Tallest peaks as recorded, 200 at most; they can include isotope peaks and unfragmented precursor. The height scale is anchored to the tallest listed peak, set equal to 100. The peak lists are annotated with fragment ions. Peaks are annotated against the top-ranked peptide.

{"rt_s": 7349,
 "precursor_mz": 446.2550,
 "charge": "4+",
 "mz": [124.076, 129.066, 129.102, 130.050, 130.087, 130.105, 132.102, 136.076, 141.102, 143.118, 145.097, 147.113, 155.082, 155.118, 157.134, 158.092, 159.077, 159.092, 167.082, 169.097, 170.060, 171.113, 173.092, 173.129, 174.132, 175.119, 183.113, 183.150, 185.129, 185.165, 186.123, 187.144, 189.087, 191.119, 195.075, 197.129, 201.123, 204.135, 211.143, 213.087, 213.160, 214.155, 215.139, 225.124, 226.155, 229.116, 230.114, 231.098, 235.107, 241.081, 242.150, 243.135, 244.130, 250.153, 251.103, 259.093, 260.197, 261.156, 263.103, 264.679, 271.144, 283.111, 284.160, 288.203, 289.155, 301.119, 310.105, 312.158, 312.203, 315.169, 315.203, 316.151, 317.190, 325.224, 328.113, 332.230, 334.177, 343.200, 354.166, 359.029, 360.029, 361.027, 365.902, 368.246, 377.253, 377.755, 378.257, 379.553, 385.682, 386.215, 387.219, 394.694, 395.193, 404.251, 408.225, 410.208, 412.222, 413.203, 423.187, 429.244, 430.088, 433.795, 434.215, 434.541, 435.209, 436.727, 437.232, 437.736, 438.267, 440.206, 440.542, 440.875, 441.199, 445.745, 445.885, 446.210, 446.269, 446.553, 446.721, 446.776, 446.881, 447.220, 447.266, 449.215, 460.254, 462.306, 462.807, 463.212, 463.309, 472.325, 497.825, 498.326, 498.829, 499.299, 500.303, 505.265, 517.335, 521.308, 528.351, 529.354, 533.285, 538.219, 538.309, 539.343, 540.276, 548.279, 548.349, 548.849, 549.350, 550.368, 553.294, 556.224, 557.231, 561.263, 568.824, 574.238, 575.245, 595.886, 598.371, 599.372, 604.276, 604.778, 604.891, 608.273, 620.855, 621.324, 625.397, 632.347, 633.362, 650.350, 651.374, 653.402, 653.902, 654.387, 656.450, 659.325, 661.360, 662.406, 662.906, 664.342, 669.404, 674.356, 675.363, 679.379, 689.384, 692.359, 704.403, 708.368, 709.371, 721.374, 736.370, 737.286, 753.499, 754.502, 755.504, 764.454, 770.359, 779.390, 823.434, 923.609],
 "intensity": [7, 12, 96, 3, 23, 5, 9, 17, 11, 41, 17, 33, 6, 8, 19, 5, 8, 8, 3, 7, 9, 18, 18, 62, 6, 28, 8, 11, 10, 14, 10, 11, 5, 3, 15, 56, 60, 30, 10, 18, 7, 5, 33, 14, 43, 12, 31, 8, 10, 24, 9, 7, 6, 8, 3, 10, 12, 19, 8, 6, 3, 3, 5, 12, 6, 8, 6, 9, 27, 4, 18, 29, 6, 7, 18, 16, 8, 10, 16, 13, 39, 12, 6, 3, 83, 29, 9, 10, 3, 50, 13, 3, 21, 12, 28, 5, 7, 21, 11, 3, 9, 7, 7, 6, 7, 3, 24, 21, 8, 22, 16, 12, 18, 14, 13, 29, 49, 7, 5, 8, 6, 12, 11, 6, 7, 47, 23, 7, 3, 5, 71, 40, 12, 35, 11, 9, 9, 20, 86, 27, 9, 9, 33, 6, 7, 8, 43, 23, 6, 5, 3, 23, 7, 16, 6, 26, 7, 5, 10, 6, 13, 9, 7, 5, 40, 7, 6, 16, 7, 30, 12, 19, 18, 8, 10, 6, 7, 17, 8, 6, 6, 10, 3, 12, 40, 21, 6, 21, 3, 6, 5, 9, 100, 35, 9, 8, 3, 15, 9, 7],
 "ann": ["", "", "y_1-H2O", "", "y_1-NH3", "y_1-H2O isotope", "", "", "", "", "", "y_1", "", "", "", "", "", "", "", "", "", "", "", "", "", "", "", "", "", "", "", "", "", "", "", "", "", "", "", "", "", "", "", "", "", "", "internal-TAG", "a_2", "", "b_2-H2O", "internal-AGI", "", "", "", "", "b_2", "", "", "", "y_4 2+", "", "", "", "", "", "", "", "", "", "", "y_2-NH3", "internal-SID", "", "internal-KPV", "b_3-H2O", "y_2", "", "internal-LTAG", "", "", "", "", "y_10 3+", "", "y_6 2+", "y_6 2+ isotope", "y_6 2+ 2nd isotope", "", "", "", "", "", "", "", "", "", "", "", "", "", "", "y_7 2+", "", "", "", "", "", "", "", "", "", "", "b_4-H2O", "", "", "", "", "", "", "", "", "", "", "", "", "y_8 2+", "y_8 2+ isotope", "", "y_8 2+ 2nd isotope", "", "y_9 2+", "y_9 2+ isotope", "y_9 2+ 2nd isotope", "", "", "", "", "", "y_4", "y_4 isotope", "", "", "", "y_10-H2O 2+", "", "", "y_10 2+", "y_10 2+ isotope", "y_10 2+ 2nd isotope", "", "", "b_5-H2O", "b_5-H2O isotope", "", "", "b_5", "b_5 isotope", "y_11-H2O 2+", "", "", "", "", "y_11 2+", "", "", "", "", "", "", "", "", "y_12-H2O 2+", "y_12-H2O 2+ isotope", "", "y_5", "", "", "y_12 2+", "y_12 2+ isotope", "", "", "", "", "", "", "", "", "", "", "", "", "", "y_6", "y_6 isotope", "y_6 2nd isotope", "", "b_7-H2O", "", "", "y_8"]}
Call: EESIDLTAGIPKPVK[Carbamidomethyl]K
Match confidence: 75%
Alternatives: other, probability 25%
Observed mass: 1780.991 Da

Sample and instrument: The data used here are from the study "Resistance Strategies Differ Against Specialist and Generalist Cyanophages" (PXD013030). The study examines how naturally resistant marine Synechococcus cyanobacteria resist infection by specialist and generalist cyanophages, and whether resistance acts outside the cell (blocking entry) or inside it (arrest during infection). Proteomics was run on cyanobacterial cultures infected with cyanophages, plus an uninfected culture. Sample details: organism: Synechococcus; treatment: cyanophage infection. The peptides result from digestion with trypsin. Acquired on Q Exactive with HCD.